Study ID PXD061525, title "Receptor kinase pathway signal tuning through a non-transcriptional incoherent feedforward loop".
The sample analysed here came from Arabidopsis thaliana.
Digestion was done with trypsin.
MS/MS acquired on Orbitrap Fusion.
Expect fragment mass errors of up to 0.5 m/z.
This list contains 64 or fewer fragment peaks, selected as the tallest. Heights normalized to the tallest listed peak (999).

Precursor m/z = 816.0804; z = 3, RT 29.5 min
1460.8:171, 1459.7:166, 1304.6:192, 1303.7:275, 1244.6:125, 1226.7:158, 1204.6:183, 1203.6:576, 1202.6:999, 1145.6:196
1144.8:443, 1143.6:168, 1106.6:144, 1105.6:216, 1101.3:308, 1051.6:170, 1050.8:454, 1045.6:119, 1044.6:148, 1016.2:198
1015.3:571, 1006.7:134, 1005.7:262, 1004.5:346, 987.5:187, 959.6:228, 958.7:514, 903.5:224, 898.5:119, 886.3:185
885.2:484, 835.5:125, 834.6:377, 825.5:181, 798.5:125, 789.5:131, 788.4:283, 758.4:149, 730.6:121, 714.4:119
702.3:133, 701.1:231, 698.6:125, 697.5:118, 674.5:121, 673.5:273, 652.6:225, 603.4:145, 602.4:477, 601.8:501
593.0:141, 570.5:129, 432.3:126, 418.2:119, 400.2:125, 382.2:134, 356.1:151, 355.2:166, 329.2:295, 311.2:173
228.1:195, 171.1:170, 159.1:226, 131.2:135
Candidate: ASSTALFTHAGVTPTTDDQIREK [very strong]
Modifications: none; Theoretical neutral mass: 2445.2136 Da; Bond coverage: 17 of 22; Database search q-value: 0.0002
Fragment matches: 131.2 a(2)+ | 159.1 b(2)+ | 228.1 b(3)-H2O+ | 329.2 b(4)-H2O+ | 400.2 b(5)-H2O+ | 418.2 b(5)+ | 432.3 y(3)+ | 601.8 y(10)++ | 652.6 y(11)++ | 673.5 y(5)+ | 674.5 y(5)+ 13C | 730.6 y(13)++ | 788.4 y(6)+ | 789.5 y(6)+ 13C | 825.5 y(15)-H2O++ | 834.6 y(15)++ | 885.2 y(16)++ | 898.5 b(9)-H2O+ | 903.5 y(7)+ | 958.7 y(17)++ | 987.5 b(10)+ | 1004.5 y(8)+ | 1005.7 y(8)+ 13C | 1015.3 y(18)++ | 1044.6 b(11)+ | 1045.6 b(11)+ 13C | 1050.8 y(19)++ | 1101.3 y(20)++ | 1105.6 y(9)+ | 1106.6 y(9)+ 13C | 1143.6 b(12)+ | 1144.8 y(21)++ | 1202.6 y(10)+ | 1203.6 y(10)+ 13C | 1226.7 b(13)-H2O+ | 1244.6 b(13)+ | 1303.7 y(11)+ | 1304.6 y(11)+ 13C | 1459.7 y(13)+ | 1460.8 y(13)+ 13C